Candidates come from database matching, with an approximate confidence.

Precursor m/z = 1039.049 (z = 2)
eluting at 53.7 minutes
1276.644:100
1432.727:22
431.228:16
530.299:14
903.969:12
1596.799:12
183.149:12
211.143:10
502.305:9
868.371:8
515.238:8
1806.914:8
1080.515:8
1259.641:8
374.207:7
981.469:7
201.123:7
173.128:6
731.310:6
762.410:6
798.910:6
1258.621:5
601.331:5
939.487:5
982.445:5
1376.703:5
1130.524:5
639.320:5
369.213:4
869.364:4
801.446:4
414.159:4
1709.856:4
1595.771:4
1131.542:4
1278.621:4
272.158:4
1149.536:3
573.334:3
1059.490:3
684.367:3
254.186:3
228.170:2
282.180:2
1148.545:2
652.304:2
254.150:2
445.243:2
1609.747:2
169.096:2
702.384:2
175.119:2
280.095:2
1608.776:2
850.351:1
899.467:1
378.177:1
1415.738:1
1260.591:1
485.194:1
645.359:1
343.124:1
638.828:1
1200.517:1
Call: SIAPIYGVPVVLHTDHC[Carbamidomethyl]AK
Confidence in the match: 99%
Mods: carbamidomethylation on C17; Formula: C94H149N25O26S; Calculated mass: 2076.0826 Da; Backbone bonds with an ion: 13 of 18; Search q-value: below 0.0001; From protein: Fructose-bisphosphate aldolase (SMACR_08213, A0A8S8ZDL3); Precursor neutral mass: 2076.083 Da
Interpreted peaks:
1276.64 y11
1432.73 y13
431.23 int. PIYG
530.30 int. PIYGV
183.15 int. PI-CO
211.14 int. PI
868.37 y7
515.24 y4
1080.52 y9
1259.64 y11-NH3
374.21 int. PIY
981.47 y8
201.12 b2
173.13 a2
731.31 y6
1258.62 y11-H2O
369.21 b4
801.45 b8
1595.77 y14
272.16 b3
684.37 b7-H2O
282.18 int. IAP
254.15 b3-H2O
445.24 int. APIY
169.10 int. AP
702.38 b7
850.35 y7-H2O
378.18 y3
1415.74 y13-NH3
645.36 b6
638.83 y11++

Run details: The biological source of the sample is Sordaria macrospora. Conditions of this sample: strain: R19027 (wild type); genotype: wild type; genome: PRJNA391581; material: mycelium; time: 7 days; medium: BMM liquid medium; method: trypsin digestion, pH 8. The proteins were cleaved with trypsin.